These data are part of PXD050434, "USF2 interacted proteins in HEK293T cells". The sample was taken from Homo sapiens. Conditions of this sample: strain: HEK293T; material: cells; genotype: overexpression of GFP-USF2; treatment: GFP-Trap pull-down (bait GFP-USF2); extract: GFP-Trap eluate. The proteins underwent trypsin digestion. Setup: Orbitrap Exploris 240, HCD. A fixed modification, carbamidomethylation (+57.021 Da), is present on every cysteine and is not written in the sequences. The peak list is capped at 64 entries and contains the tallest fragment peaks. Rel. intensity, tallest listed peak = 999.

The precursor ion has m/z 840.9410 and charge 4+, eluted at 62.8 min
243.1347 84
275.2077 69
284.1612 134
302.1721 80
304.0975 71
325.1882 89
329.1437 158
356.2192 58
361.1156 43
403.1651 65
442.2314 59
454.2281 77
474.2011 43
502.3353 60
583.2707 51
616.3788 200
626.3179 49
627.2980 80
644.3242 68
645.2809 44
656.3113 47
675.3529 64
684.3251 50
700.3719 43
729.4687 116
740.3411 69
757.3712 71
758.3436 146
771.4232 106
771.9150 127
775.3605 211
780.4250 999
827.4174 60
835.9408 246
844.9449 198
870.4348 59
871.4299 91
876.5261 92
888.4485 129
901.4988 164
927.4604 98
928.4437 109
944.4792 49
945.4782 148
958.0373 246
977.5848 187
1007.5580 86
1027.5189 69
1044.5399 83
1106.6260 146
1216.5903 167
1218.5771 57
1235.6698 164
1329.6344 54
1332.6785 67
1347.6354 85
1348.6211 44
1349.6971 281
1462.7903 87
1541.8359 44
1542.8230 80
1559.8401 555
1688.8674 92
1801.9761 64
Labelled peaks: internal LE at 243.1347, y2 at 275.2077, b3-H2O at 284.1612, b3 at 302.1721, internal GDM at 304.0975, internal PLN at 325.1882, internal GVGD at 329.1437, internal LLE at 356.2192, internal DNM at 361.1156, internal VGDM at 403.1651, internal EPLN at 454.2281, internal LDNM at 474.2011, y4 at 502.3353, internal PLNEE at 583.2707, y5 at 616.3788, b6-H2O at 626.3179, b6-NH3 at 627.2980, b6 at 644.3242, y11(2+) at 675.3529, internal PLNEET at 684.3251, y6 at 729.4687, b7-NH3 at 758.3436, y13-H2O(2+) at 771.4232, y13-NH3(2+) at 771.9150, b7 at 775.3605, y13(2+) at 780.4250, y14-H2O(2+) at 835.9408, y14(2+) at 844.9449, b8-H2O at 870.4348, b8-NH3 at 871.4299, y7 at 876.5261, b8 at 888.4485, y15(2+) at 901.4988, b9-H2O at 927.4604, b9-NH3 at 928.4437, y25(3+) at 944.4792, b9 at 945.4782, y16(2+) at 958.0373, y8 at 977.5848, y17(2+) at 1007.5580, b10-NH3 at 1027.5189, b10 at 1044.5399, y9 at 1106.6260, b12 at 1216.5903, y10 at 1235.6698, b13-H2O at 1329.6344, y11-NH3 at 1332.6785, b13 at 1347.6354, y11 at 1349.6971, y12 at 1462.7903, y13-H2O at 1541.8359, y13-NH3 at 1542.8230, y13 at 1559.8401, y14 at 1688.8674, y15 at 1801.9761
Match: TSLLDNMIGVGDMVLLEPLNEETFINNLKK
P(correct): 0.99
Formula: C148H246N36O48S2; Monoisotopic mass: 3359.7357 Da; Error: -0.2 ppm; Cleavages seen: 23 of 29; Taxon: Homo sapiens; Precursor neutral mass: 3359.735 Da